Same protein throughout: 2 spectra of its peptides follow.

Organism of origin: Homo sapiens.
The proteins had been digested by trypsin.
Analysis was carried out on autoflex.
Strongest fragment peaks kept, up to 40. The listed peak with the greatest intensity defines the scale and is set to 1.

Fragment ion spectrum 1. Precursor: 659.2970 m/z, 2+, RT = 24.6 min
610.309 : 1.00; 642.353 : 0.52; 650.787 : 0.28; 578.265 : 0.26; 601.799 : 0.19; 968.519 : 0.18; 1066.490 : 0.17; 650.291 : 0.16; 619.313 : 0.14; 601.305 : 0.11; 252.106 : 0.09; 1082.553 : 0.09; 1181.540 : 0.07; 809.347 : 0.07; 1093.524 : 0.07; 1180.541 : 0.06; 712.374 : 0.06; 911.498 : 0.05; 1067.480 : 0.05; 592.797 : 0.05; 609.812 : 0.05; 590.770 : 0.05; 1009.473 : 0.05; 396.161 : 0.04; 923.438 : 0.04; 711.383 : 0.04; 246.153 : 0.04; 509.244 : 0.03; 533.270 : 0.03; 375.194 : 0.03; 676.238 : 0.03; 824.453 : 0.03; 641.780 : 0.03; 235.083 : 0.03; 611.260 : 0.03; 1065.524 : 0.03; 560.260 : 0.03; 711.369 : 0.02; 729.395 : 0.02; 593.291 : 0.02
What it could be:
- HNGSLS[Phospho]PGLEAR (0.99)
Identified fragments:
ion	m/z
y2	246.153
y3	375.194
y6	642.353
y7	809.347
y9	1009.473
y10	1066.490
y11	1180.541
y11 2+	590.770
b2	252.106
b4	396.161
b5	509.244
b6	676.238
y7-H3PO4	711.383
y8-H3PO4	824.453
y9-H3PO4	911.498
y10-H3PO4	968.519
y11-H3PO4	1082.553
b2-NH3	235.083
b6-H3PO4	578.265
prec-H3PO4 2+	610.309
prec-H2O 2+	650.291
prec-NH3 2+	650.787
y11 M+1	1181.540

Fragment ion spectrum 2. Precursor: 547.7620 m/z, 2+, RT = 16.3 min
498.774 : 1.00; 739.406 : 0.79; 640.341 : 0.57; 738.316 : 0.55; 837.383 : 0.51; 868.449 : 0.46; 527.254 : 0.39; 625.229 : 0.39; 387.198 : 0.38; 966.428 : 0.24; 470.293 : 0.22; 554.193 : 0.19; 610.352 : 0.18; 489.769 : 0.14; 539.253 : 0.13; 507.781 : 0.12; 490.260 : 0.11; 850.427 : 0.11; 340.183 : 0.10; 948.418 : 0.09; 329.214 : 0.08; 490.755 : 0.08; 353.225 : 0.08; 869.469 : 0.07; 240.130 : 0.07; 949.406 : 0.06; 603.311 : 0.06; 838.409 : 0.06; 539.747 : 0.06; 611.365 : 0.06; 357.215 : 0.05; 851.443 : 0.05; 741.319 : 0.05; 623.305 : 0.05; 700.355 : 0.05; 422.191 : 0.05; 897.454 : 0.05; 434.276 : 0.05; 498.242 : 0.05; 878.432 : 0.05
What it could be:
- KEVLAS[Phospho]PDR (0.99)
Identified fragments:
ion	m/z
y3	387.198
y4	554.193
y5	625.229
y6	738.316
y7	837.383
y8	966.428
b3	357.215
b4	470.293
y5-H3PO4	527.254
y6-H3PO4	640.341
y7-H3PO4	739.406
y8-H3PO4	868.449
y8-H2O	948.418
y8-NH3	949.406
b2-H2O	240.130
b3-NH3	340.183
b6-H3PO4	610.352
a3	329.214
prec-H3PO4 2+	498.774
prec-NH3 2+	539.253

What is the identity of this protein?
182 kDa tankyrase-1-binding protein (TNKS1BP1, Q9C0C2).